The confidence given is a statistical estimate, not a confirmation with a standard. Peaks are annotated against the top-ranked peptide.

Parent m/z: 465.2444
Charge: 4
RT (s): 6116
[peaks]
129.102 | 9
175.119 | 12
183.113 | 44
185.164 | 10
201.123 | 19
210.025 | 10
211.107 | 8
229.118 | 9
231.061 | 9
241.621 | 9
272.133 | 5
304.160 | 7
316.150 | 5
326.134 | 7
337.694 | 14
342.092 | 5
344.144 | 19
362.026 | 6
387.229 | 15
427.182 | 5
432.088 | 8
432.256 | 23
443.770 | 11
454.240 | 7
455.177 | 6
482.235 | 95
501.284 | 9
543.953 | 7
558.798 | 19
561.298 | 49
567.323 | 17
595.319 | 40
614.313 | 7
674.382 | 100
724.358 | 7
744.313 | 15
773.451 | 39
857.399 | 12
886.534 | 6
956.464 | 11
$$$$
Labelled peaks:
175.12: y1 +R
304.16: y2 +E
432.26: y3 +K
561.30: y4 +E
674.38: y5 +L
337.69: y5++
773.45: y6 +V
387.23: y6++
886.53: y7 +L
443.77: y7++
501.28: y8++ +D
558.80: y9++ +D
543.95: y13+++
229.12: b2 +EV
344.14: b3 +D
857.40: b7
614.31: y10-H2O++
211.11: b2-H2O
326.13: b3-H2O
482.24: b4-H2O
241.62: b4-H2O++
595.32: b5-H2O
724.36: b6-H2O
201.12: a2
316.15: a3
231.06: internal DD
272.13: internal DR
Best match: EVDRLEDDLVLEKER
Match probability: 99%
PTMs: none
Formula: C78H132N22O30
Monoisotopic mass: 1856.9480 Da
Intensity explained: 79%
Backbone bonds with an ion: 11 of 14
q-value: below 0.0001
Protein: Tropomyosin-1, isoforms 9A/A/B (Tm1, P06754)
Protein positions: 306-320
Organism: Drosophila melanogaster
Measured neutral mass: 1856.948 Da

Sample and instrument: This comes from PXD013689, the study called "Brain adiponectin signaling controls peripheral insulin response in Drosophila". The sample was sourced from Drosophila melanogaster. Experimental condition: material: whole larvae lysate; extract: anti-Myc immunoprecipitation. Digestion of the proteins employed trypsin. Spectrometer: Q Exactive.